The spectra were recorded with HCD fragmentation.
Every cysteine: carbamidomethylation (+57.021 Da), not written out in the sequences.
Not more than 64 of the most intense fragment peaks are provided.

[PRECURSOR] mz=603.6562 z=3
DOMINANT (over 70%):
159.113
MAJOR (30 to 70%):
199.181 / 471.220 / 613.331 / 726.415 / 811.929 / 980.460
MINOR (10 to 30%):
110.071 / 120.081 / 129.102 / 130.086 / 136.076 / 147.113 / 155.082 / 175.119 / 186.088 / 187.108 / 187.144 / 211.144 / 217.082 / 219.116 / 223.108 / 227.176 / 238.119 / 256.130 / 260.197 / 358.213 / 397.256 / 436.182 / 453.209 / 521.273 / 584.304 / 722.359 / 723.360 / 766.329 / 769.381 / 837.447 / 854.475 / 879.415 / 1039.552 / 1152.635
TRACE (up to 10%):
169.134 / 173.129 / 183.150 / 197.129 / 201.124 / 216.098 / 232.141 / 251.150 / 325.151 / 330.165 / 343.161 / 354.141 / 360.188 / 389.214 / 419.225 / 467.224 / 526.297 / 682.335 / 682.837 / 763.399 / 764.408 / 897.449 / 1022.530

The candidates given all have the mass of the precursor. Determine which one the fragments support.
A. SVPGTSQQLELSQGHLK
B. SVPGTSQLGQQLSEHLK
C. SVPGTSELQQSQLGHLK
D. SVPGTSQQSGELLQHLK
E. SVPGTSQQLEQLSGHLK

B
Matched b and y ions: 7 for A, 12 for B, 6 for C, 7 for D and 7 for E.

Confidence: very strong, 99%
Annotation: 147.113 y1; 260.197 y2; 397.256 y3; 526.297 y4; 613.331 y5; 726.415 y6; 854.475 y7; 1039.552 y9; 1152.635 y10; 763.399 y14^2+; 811.929 y15^2+; 187.108 b2; 129.102 y1-18; 130.086 y1-17; 837.447 y7-17; 419.225 y7-17^2+; 1022.530 y9-17; 159.113 a2; 155.082 internal PG; 169.134 internal VP-28; 173.129 internal LS-28; 186.088 internal GQ; 197.129 internal VP; 201.124 internal LS; 216.098 internal SQ; 217.082 internal SE; 238.119 internal PGT-18; 251.150 internal HL; 256.130 internal PGT; 330.165 internal LSE; 343.161 internal PGTS; 354.141 internal SEH; 467.224 internal LSEH; 471.220 internal PGTSQ; 584.304 internal PGTSQL; 110.071 imm H